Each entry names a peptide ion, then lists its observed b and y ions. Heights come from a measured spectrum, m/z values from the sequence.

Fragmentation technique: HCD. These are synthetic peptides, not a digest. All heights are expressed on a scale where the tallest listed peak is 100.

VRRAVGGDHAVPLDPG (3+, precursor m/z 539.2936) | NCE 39
173.092 92 y2
288.119 13 y3
406.230 100 b8^2+
412.278 1 b3
474.760 52 b9^2+
498.256 2 y5
510.278 64 b10^2+
559.812 24 b11^2+
608.339 5 b12^2+
664.881 2 b13^2+
696.426 1 b7
722.394 11 b14^2+
811.453 8 b8

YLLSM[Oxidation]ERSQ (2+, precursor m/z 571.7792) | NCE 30
147.076 17 y1
234.108 4 y2
277.155 78 b2
333.647 3 y5^2+
377.163 6 y6^2+
390.210 3 y3
390.239 4 b3
433.705 21 y7^2+
477.271 2 b4
490.247 4 y8^2+
519.252 13 y4
666.288 17 y5
753.320 85 y6
866.404 100 y7
909.450 2 b7
979.488 10 y8

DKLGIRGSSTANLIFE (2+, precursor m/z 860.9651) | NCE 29
148.060 10 y1
244.129 4 b2
295.129 34 y2
357.213 6 b3
408.213 2 y3
543.799 7 b11^2+
600.820 64 b12^2+
657.362 100 b13^2+
683.420 2 b6
713.904 37 b14^2+
787.438 10 b15^2+
914.505 2 b9
1086.590 6 b11
1200.633 10 b12
1313.717 9 b13
1426.801 7 b14

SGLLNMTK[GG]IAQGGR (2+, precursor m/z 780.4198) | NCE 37
145.061 5 b2
175.119 14 y1
232.140 6 y2
258.145 83 b3
289.162 33 y3
371.229 10 b4
417.220 29 y4
472.767 4 y8^2+
485.272 6 b5
488.258 77 y5
538.287 4 y9^2+
595.309 3 y10^2+
601.342 71 y6
616.312 5 b6
843.480 53 y7
944.527 94 y8
1075.568 77 y9
1189.611 100 y10
1302.695 22 y11

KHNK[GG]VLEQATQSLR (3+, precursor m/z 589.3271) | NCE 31
175.119 19 y1
266.161 13 b2
288.203 5 y2
302.674 7 y5^2+
311.675 15 b4^2+
361.209 44 b5^2+
375.235 29 y3
380.204 7 b3
417.751 46 b6^2+
466.743 3 y8^2+
482.272 35 b7^2+
503.294 35 y4
546.301 28 b8^2+
572.820 4 y10^2+
581.820 17 b9^2+
604.341 97 y5
622.342 11 b4
632.344 3 b10^2+
675.378 100 y6
693.889 3 y11^2+
721.410 37 b5
803.437 75 y7
819.440 11 y13^2+
834.494 16 b6
932.480 64 y8
963.537 17 b7
1045.564 25 y9
1144.632 6 y10
1162.633 3 b9

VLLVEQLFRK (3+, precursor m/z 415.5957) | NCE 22
213.160 16 b2
410.737 5 y6^2+
450.282 2 y3
460.272 14 y7^2+
516.814 100 y8^2+
563.366 2 y4
573.356 32 y9^2+
691.425 2 y5
820.468 5 y6
919.536 1 y7

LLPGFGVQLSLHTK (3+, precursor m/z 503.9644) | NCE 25
227.175 12 b2
248.160 2 y2
385.219 1 y3
498.303 2 y4
565.322 3 y10^2+
585.336 6 y5
593.833 4 y11^2+
642.359 100 y12^2+
698.420 5 y6
826.478 3 y7
982.568 2 y9